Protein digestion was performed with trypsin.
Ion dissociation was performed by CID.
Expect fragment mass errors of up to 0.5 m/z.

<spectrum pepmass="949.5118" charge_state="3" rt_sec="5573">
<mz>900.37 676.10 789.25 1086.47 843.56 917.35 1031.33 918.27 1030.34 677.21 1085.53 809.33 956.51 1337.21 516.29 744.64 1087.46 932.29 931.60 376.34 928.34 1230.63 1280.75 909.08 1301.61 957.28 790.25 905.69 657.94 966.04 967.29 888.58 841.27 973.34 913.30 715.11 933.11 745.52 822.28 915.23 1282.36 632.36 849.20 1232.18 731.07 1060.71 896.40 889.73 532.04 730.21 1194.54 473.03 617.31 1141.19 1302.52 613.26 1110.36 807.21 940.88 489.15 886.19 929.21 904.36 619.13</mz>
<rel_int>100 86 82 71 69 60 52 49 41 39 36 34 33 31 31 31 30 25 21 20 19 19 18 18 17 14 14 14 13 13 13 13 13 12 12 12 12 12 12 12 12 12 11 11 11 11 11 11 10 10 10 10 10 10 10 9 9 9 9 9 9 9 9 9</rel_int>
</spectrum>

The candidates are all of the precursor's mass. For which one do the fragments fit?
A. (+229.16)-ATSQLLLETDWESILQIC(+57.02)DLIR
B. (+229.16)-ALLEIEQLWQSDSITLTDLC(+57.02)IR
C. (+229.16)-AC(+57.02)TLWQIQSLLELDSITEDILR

Option A. Matched b and y ions: 13 for A, 1 for B and 5 for C.

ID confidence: near certain
Interpreted peaks: 489.15 [b3]; 516.29 [y4]; 617.31 [b4]; 676.10 [y5]; 677.21 [y5 iso1]; 730.21 [b5]; 744.64 [b11++]; 789.25 [y6]; 790.25 [y6 iso1]; 809.33 [b12++]; 843.56 [b6 or b13-H2O++]; 909.08 [b14++]; 917.35 [y7]; 956.51 [b7]; 1030.34 [y8]; 1085.53 [b8]; 1086.47 [b17++]; 1230.63 [y10]; 1301.61 [b10]; 1302.52 [b10 iso1]